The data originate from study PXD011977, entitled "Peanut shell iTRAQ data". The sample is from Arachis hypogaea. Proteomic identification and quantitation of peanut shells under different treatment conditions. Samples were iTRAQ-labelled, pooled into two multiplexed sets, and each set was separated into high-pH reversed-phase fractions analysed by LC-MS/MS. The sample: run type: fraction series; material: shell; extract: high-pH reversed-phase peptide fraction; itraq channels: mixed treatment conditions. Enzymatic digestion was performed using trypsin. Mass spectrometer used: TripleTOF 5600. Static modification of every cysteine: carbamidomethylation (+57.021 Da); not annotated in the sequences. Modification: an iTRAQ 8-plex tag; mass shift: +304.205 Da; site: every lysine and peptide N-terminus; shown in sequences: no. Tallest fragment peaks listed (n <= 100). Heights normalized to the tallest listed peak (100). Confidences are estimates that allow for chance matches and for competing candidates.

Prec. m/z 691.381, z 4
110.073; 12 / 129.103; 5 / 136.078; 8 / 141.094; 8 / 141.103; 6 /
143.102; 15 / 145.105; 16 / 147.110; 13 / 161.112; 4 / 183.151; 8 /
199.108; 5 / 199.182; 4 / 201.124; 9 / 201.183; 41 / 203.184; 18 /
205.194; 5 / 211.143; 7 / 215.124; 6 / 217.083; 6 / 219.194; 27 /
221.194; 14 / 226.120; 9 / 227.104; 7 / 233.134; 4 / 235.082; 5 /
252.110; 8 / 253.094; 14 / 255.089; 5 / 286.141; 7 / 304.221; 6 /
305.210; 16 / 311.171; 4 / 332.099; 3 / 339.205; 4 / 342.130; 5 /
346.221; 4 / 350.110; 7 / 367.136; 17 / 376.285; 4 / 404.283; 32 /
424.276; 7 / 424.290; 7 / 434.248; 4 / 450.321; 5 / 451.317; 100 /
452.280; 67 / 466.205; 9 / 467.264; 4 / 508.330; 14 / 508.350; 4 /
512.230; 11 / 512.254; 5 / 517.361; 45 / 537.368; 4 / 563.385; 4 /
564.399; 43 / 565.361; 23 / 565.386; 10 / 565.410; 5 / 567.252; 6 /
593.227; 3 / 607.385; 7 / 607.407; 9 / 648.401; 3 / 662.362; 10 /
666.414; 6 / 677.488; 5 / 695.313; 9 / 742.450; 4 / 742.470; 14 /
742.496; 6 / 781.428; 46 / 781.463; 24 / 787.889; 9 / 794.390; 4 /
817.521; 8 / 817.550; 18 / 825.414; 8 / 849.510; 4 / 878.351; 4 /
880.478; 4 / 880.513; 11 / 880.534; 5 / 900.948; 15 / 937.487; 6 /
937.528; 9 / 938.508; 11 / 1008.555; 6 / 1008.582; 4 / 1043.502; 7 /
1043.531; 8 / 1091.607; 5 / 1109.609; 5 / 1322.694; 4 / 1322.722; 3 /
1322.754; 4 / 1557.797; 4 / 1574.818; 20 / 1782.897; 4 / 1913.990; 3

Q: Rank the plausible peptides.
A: FITDVGATVNHDPEIGDLLK
Conf.: 0.99
Competing matches: none in contention

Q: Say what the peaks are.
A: imm. H (110.07); internal IGD (286.14); intact tag (305.21); internal DPE (342.13); internal NHD (367.14); a1 (424.29); y1 (451.32); b1 (452.28); internal VNHD (466.21); internal PEIGD (512.23); a2 (537.37); y2 (564.40); b2 (565.36); b3-18 (648.40); b3 (666.41); y3 (677.49); b4 (781.43); b5 (880.51); b14(2+) (900.95); b6 (937.53); b7 (1008.56); b17(2+) (1043.53); b8-18 (1091.61); b8 (1109.61); b10 (1322.72); b12-17 (1557.80); b12 (1574.82); b14-18 (1782.90); b15 (1913.99)

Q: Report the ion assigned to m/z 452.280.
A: m/z 452.280 represents b1, namely the first residue (F), charge 1+.

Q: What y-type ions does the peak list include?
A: y1, y2 and y3.

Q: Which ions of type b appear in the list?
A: b1, b2, b3, b4, b5, b6, b7, b8, b10, b12, b14, b15 and b17.

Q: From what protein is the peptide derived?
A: Alpha-1,4 glucan phosphorylase (Ahy_A10g047551, A0A445B2U3), residues 769 to 788 (not unique: other genes encoding it, 1).